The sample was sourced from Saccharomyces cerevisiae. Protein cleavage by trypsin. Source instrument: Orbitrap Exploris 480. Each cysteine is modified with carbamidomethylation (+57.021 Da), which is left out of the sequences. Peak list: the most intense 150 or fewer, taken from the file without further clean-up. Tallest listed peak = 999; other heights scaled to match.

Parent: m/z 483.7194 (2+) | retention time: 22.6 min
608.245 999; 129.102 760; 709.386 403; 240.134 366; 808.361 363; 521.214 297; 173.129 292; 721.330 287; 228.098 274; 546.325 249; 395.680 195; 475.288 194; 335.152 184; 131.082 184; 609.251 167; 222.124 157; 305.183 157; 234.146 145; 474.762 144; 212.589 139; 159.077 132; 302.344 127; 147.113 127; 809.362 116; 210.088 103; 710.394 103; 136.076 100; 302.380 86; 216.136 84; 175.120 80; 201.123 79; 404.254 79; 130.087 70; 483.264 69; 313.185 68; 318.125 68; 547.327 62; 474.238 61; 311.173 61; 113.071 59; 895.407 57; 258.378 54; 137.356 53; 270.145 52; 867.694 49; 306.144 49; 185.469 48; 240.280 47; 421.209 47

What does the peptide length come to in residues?
Length: 9 residues.

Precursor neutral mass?
965.424 Da [(m/z − 1.00728) × 2].

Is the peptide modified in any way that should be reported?
No, none.

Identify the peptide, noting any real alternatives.
ASSLSGECR
Chance of being right: 99%
Close rivals: none

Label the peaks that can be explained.
131.082: a2
159.077: b2
173.129: int(SL-CO)
175.120: y1
201.123: int(SL)
228.098: b3-H2O
318.125: y2-NH3
335.152: y2
395.680: y7-H2O^2+
521.214: y4
608.245: y5
609.251: y5 isotope
721.330: y6
808.361: y7
809.362: y7 isotope
895.407: y8
Probably mixed in: EKYAAVASK, 2+, precursor 483.77. Ions: y1 147.113, y2 234.146, y3 305.183, y4 404.254, b3 421.209, y5 475.288, y6 546.325, y7 709.386